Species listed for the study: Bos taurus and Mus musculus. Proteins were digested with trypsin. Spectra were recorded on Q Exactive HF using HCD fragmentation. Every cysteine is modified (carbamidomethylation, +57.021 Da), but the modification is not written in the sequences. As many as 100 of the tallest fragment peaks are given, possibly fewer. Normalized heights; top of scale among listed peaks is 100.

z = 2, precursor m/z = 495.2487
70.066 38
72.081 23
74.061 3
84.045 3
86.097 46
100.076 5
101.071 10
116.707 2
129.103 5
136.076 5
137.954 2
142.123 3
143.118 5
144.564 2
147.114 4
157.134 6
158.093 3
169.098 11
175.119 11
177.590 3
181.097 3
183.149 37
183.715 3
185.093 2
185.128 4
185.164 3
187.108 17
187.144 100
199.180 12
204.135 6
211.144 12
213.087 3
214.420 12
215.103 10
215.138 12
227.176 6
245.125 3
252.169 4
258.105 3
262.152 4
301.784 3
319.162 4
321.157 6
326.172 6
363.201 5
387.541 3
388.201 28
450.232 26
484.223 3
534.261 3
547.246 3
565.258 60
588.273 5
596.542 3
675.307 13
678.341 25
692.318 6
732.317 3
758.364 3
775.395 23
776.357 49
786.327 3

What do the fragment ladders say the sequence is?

Precursor neutral mass is 988.483 Da (m/z 495.2487, charge state 2+).

Stepping through the y ions from the C-terminus, beginning from water plus a proton (19.018):
y1 175.119: +156.101 = R
y2 262.152: +87.033 = S
y3 363.201: +101.049 = T
y4 450.232: +87.031 = S
y5 565.258: +115.026 = D
y6 678.341: +113.083 = L/I
y7 775.395: +97.054 = P
From the end of the y ladder to the whole peptide (MH+): 214.10 = a mass that would fit D + V

These singly charged ions give only part of the sequence: (214.10 Da)PLDSTSR. L stands for leucine or isoleucine, which have the same mass.

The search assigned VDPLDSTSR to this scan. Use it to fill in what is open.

VD accounts for the 214.10 gap (calc. 214.095).
Total: 988.483 Da calculated, 988.483 Da from the precursor.

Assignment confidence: high
Interpreted peaks: P immonium 70.066; V immonium 72.081; T immonium 74.061; L/I immonium 86.097; y1-NH3 158.093; y1 175.119; internal PL-CO 183.149; internal DP-CO 185.093; a2 187.108; internal PL 211.144; internal DP 213.087; b2 215.103; y2-NH3 245.125; y2 262.152; internal DPL 326.172; y3 363.201; y7 2+ 388.201; y4 450.232; y5-H2O 547.246; y5 565.258; y6 678.341; y7-NH3 758.364; y7 775.395